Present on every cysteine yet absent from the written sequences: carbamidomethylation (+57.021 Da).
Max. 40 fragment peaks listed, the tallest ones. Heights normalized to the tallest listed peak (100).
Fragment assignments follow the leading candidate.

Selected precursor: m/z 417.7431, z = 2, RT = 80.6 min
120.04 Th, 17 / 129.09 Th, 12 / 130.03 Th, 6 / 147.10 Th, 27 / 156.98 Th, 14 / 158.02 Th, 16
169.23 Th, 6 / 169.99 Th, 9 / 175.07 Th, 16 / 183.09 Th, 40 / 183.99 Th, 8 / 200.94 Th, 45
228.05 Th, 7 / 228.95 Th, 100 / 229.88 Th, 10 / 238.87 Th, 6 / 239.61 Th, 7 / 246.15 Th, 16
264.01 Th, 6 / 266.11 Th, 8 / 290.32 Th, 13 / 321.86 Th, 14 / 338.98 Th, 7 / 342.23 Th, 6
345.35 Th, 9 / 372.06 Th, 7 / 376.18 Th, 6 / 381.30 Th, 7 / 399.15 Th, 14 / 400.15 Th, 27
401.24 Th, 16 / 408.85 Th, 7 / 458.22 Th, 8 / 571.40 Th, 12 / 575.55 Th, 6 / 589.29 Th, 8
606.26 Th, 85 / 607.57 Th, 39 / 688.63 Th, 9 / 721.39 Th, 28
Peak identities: 147.10 [y(1) +K] | 246.15 [y(2) +V] | 345.35 [y(3) +V] | 606.26 [y(5) +FN] | 721.39 [y(6) +D] | 228.95 [b(2) +LD] | 376.18 [b(3) +F] | 129.09 [y(1)-H2O] | 228.05 [y(2)-H2O] | 571.40 [b(5)-H2O] | 200.94 [a(2)] | 408.85 [parent-H2O++] | 120.04 [Imm-F]
Suggested sequence: LDFNVVK, very strong
Modified residues: none
Molecular formula: C39H63N9O11
Calculated monoisotopic mass: 833.4647 Da
Precursor error: +8.3 ppm
Explained intensity: 53%
Protein: Lipopolysaccharide core biosynthesis protein WaaS (waaS, P27126)
Position in protein: 185-191
Taxon: Escherichia coli
Neutral mass: 833.472 Da

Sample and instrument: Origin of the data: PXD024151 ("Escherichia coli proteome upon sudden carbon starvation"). The sample was sourced from Escherichia coli. The study compares the proteome of Escherichia coli in exponential growth in LB with cells that were suddenly shifted to carbon-free M9 salts for 4 hours. Each condition has two biological replicates, analysed label-free. The sample: material: cells. Enzyme: trypsin. Instrument used: LTQ Orbitrap Elite. Fragmentation used: CID. Fragment masses are of low resolution, good to about 0.5 m/z.